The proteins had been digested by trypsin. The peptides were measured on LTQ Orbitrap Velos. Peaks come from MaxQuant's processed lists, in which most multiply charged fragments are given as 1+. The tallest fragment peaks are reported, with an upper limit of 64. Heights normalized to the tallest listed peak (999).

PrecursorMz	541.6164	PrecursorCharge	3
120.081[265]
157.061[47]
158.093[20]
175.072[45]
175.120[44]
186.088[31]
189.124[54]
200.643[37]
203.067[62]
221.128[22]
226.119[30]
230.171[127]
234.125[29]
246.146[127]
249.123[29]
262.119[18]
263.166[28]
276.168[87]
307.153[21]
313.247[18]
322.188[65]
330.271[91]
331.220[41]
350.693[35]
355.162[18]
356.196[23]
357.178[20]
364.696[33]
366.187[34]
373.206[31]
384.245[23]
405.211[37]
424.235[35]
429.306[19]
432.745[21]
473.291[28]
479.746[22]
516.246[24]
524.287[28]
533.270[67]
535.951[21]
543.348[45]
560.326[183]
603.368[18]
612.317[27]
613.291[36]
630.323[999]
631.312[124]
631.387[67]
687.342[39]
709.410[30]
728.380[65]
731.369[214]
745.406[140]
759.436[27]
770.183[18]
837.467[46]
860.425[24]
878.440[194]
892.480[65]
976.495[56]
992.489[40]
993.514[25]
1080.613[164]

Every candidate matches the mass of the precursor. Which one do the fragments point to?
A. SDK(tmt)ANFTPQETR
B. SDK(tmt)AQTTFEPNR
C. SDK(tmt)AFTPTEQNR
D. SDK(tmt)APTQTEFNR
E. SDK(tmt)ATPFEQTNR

Pick A, SDK(tmt)ANFTPQETR. Matched b and y ions: 14 for A, 4 for B, 4 for C, 4 for D and 4 for E.

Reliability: almost certain, 99%
Peaks accounted for: 175.120 [y1 +R], 276.168 [y2 +T], 405.211 [y3 +E], 533.270 [y4 +Q], 630.323 [y5 +P], 731.369 [y6 +T], 366.187 [y6 2+], 878.440 [y7 +F], 992.489 [y8 +N], 203.067 [b2 +SD], 560.326 [b3 +K(tmt)], 745.406 [b5 +AN], 373.206 [b5 2+], 892.480 [b6 +F], 158.093 [y1-NH3], 516.246 [y4-NH3], 612.317 [y5-H2O], 613.291 [y5-NH3], 307.153 [y5-NH3 2+], 860.425 [y7-H2O], 728.380 [b5-NH3], 364.696 [b5-NH3 2+], 976.495 [b7-NH3], 175.072 [a2], 186.088 [internal-AN], 221.128 [internal-FT-CO], 226.119 [internal-PQ], 234.125 [internal-NF-CO], 249.123 [internal-FT], 262.119 [internal-NF], 355.162 [internal-PQE], 429.306 [internal-K(tmt)A], 473.291 [internal-DK(tmt)], 543.348 [internal-K(tmt)AN], 120.081 [immonium F], 230.171 [intact tag]